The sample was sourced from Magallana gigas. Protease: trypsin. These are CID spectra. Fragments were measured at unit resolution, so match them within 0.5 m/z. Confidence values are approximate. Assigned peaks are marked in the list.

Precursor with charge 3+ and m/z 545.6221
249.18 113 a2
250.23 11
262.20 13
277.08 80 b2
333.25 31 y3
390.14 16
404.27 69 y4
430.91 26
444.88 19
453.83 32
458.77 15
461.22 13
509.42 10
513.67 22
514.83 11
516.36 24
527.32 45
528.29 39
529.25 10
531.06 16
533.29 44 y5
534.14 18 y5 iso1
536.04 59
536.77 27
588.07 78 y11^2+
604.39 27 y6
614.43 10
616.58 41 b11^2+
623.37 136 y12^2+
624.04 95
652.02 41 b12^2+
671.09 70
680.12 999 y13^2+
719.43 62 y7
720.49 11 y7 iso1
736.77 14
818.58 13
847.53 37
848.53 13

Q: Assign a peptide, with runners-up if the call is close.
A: YIIANNKVDAEAASR, 0.99

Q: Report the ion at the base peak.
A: m/z 680.12, ion y13^2+, the last 13 residues (IANNKVDAEAASR), charge 2+.

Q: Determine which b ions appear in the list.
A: b2, b11 and b12.

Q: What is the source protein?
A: H15 domain-containing protein (A0A8W8I4V3), residues 54 to 68; the same sequence is also encoded elsewhere (other genes: 3).